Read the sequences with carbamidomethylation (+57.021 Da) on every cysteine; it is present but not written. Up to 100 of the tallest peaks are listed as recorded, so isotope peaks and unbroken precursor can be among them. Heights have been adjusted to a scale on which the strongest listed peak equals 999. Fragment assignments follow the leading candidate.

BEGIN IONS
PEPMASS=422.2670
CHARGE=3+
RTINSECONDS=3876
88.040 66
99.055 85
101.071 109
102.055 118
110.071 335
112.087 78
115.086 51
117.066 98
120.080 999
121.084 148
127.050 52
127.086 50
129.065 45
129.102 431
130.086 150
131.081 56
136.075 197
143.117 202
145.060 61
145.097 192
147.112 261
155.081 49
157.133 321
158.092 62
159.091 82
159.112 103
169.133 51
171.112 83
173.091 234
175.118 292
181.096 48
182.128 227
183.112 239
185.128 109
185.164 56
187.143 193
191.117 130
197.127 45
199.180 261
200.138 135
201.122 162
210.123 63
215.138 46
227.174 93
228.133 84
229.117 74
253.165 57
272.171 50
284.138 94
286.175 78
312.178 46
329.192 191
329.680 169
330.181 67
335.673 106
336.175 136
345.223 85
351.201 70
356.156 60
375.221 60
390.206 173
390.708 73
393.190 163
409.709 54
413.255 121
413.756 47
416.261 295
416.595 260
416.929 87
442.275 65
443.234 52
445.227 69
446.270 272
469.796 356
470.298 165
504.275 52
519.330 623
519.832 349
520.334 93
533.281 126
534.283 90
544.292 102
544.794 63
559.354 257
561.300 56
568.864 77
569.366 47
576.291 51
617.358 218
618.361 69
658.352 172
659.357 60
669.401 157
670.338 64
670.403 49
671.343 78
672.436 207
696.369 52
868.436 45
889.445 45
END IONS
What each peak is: 175.118 y1+, 345.223 y3+, 669.401 y7+, 413.255 y8++, 469.796 y9++, 519.330 y10++, 568.864 y11++, 228.133 b2+, 158.092 y1-NH3+, 210.123 b2-H2O+, 101.071 a1+, 200.138 a2+, 416.261 precursor-H2O+++, 112.087 imm(R-NH3), 413.756 y8++ iso1, 416.595 precursor-H2O+++ iso1, 416.929 precursor-H2O+++ iso2, 470.298 y9++ iso1, 519.832 y10++ iso1, 520.334 y10++ iso2, 569.366 y11++ iso1, 670.403 y7+ iso1
Proposed sequence: QVVIRPGAVLGR
How sure: 98%
Chemical formula: C56H101N19O14 | Monoisotopic mass: 1263.7775 Da | Precursor error: +1.3 ppm | Share of listed intensity explained: 26% | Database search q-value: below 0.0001 | Residues whose order the peaks leave open: P6-V9, L10-G11

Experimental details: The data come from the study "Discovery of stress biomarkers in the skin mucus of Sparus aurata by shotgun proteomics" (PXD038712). Organism(s): Sparus aurata. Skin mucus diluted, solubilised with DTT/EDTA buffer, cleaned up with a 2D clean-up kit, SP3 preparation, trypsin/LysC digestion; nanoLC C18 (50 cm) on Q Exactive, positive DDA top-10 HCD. Conditions of this sample: material: skin mucus; treatment: hypoxia. The digesting enzyme was trypsin. Run on Q Exactive.